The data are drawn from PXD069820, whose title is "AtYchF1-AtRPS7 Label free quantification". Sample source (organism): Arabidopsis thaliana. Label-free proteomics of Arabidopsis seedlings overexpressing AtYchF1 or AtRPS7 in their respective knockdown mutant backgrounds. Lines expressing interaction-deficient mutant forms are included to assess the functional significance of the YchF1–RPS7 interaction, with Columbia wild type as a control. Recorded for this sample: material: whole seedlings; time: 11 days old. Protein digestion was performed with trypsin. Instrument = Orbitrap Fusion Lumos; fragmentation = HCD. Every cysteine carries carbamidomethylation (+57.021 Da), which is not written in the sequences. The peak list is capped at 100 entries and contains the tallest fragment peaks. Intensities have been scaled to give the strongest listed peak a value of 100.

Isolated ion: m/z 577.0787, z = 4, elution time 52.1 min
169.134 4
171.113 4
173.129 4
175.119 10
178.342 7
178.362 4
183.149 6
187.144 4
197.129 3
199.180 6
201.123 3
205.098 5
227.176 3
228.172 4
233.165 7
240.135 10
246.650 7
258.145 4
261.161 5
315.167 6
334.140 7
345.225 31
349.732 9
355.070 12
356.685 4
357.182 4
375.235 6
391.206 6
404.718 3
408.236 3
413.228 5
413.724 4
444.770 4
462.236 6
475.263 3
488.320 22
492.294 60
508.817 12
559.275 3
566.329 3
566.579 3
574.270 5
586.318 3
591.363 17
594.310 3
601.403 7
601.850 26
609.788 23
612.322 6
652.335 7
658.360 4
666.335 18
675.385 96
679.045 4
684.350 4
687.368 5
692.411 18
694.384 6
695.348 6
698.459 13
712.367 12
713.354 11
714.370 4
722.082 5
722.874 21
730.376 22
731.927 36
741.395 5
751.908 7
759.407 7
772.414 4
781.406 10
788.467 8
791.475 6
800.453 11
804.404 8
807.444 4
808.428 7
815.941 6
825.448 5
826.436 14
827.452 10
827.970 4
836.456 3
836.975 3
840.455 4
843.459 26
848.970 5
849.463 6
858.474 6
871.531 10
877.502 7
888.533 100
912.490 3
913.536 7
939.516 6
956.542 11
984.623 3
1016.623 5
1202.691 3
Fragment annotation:
169.134  int PV-CO
171.113  int GI
173.129  int VT-CO
175.119  y(1)+
197.129  int PV
199.180  int LL-CO
201.123  int VT
205.098  int FG
227.176  int LL
228.172  b(2)+
233.165  int LF-CO
240.135  int EK-H2O
246.650  y(4)++
258.145  int EK
261.161  int LF
315.167  b(5)++
334.140  int FGE
345.225  y(3)+
356.685  b(6)-H2O++
357.182  b(6)-NH3++
413.228  b(7)-H2O++
413.724  b(7)-NH3++
444.770  y(8)++
462.236  int FGEK
475.263  y(4)-NH3+
492.294  y(4)+
508.817  y(9)++
591.363  y(5)+
601.850  y(11)++
675.385  y(12)++
692.411  y(6)+
712.367  b(6)-H2O+
713.354  b(6)-NH3+
730.376  b(6)+
731.927  y(13)++
788.467  y(14)++
791.475  y(7)+
807.444  b(14)++
825.448  b(7)-H2O+
826.436  b(7)-NH3+
843.459  b(7)+
848.970  b(15)-H2O++
849.463  b(15)-NH3++
888.533  y(8)+
939.516  b(8)-NH3+
956.542  b(8)+
1016.623  y(9)+
1202.691  y(11)+
Hits:
#1 VKDDK(carb)TLLFGEKPVTVFGIR (75%)
#2 VK(carb)DDKTLLFGEKPVTVFGIR (10%)
#3 (carb)-VKDDKTLLFGEKPVTVFGIR (5%)
Same sequence; the site is what is uncertain.
Neutral mass: 2304.286 Da